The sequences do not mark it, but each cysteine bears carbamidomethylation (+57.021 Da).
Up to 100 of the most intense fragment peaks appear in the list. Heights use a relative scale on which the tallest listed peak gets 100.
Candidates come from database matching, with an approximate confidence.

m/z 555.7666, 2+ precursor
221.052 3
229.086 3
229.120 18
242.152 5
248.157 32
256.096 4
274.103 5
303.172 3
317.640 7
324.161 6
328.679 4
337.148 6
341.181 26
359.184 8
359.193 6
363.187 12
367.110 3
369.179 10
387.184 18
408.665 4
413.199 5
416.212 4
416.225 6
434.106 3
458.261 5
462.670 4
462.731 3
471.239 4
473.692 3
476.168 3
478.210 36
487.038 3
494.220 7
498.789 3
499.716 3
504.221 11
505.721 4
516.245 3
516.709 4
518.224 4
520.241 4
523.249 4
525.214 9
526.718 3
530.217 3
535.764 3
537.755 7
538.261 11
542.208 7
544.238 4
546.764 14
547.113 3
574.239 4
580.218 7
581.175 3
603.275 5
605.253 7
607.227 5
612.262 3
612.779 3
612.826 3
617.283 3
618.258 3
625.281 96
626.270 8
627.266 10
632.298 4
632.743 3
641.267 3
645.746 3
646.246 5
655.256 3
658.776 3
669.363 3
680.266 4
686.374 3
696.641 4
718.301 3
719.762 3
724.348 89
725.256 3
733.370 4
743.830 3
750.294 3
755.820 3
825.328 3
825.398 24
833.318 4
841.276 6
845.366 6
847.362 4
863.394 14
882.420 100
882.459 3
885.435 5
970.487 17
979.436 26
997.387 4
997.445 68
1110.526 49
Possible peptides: {"LDGTVFDDTK": "confident, 99%"}
Mods: none
Molecular formula: C48H75N11O19
Calculated monoisotopic mass: 1109.5241 Da
Bonds covered: 8 of 9
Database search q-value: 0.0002
From protein: Peptidyl-prolyl cis-trans isomerase (Amuc_1282, B2URM2)
Residues: 177-186
Species: Akkermansia muciniphila
Observed mass: 1109.519 Da
Peptide ends: one end was not made by the enzyme
Residues the ladder does not order: T9-K10
Identified fragments: b2 at 229.120, y2 at 248.157, DGT internal at 274.103, a4 at 359.193, y3 at 363.187, b4-H2O at 369.179, b4 at 387.184, y7 2+ at 413.199, y4 at 478.210, prec-H2O 2+ at 546.764, y5 at 625.281, y6 at 724.348, y7 at 825.398, b8-H2O at 845.366, b8 at 863.394, y8 at 882.420, y9-H2O at 979.436, y9 at 997.445, prec at 1110.526

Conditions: The sample is from Akkermansia muciniphila ATCC BAA-835. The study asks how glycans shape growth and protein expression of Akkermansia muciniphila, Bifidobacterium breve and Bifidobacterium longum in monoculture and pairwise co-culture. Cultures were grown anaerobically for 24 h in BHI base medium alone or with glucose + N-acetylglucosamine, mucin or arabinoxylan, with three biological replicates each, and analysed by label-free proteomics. Conditions of this sample: strain: ATCC BAA-835; treatment: monoculture; medium: BHI base medium; material: cell pellet; time: 24 h. The digesting enzyme was trypsin. Source instrument: timsTOF Pro.